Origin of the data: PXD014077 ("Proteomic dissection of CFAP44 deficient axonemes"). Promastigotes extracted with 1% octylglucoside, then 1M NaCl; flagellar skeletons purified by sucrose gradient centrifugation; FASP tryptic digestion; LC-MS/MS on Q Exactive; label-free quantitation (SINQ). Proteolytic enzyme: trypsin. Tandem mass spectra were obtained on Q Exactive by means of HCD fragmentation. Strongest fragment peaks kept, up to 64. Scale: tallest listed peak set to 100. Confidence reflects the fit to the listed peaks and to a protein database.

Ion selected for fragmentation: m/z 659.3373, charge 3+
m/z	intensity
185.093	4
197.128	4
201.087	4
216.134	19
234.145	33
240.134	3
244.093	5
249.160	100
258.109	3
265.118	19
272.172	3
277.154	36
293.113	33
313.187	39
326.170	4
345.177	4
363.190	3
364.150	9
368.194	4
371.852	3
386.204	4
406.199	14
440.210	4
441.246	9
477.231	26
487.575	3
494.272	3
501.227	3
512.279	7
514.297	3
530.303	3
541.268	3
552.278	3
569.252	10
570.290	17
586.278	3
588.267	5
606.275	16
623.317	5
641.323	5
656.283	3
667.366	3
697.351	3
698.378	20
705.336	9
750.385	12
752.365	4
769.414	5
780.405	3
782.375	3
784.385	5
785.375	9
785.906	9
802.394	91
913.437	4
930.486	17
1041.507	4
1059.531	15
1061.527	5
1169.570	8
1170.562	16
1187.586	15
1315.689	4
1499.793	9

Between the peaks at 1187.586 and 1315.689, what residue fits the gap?
The interval measures 128.103 and matches lysine (K), residue mass 128.095.

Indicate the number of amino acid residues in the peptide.
It contains 17 residues.

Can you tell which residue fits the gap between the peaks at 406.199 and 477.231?
The gap comes to 71.032. The residue that fits is alanine (A), residue mass 71.037.

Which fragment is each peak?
{"y2 +SK": 234.145, "y3 +E": 363.190, "y5 +EN": 606.275, "y6 +V": 705.336, "y7 +P": 802.394, "y8 +K": 930.486, "y9 +E": 1059.531, "y10 +Q": 1187.586, "y11 +K": 1315.689, "y14^2 +APS": 785.906, "b2 +IY": 277.154, "b3 +E": 406.199, "b4 +A": 477.231, "b13": 1499.793, "b13^2": 750.385, "y2-H2O": 216.134, "y3-H2O": 345.177, "y5-H2O": 588.267, "y7-H2O": 784.385, "y7-NH3": 785.375, "y9-H2O": 1041.507, "y10-H2O": 1169.570, "y10-NH3": 1170.562, "b7-H2O^2": 386.204, "a2": 249.160, "internal PS": 185.093, "internal PV": 197.128, "internal EA": 201.087, "internal EN": 244.093, "internal QE": 258.109, "internal YE-CO": 265.118, "internal YE": 293.113, "internal PSK": 313.187, "internal PVE": 326.170, "internal YEA": 364.150, "internal PVEN": 440.210, "internal PSKQ": 441.246, "internal KQEK": 514.297, "internal PVENE": 569.252, "internal PSKQE": 570.290, "internal PVENES": 656.283, "internal PSKQEK": 698.378}

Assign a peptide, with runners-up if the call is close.
IYEAPSKQEKPVENESK, very high